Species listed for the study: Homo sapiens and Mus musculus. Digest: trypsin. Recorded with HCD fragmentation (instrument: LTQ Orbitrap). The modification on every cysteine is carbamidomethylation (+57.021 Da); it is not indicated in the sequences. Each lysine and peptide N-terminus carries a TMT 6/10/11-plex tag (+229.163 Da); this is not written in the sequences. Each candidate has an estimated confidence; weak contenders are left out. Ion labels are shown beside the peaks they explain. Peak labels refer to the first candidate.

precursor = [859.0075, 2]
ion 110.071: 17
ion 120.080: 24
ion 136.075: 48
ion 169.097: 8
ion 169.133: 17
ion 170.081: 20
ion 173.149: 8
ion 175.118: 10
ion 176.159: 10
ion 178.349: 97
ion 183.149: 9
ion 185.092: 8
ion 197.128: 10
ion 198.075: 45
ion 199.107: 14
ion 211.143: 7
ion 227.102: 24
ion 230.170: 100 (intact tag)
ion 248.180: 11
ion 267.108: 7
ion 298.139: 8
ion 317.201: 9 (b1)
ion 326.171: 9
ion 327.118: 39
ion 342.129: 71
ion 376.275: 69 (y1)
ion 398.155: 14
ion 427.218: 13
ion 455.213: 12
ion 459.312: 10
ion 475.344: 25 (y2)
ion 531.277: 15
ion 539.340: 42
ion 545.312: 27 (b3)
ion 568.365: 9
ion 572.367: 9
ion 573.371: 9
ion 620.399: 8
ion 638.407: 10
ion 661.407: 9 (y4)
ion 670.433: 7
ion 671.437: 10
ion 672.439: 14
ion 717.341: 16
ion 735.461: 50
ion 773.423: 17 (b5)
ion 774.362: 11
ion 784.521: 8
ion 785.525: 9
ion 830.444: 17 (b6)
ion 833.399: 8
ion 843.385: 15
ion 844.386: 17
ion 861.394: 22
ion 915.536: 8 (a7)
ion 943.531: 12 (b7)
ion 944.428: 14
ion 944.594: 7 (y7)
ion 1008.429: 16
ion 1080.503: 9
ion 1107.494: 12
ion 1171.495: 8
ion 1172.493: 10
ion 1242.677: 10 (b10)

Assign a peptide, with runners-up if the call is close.
SLDLDGIIADVK - 0.99
Further peaks fit a co-eluting peptide: WDGEGSM(+15.99)YVPEDLLPVYK (3+), giving b2 531.277, y2 539.340, y3 638.407, b4 717.341, y4 735.461, b5 774.362, b6 861.394, b7 1008.429, b8 1171.495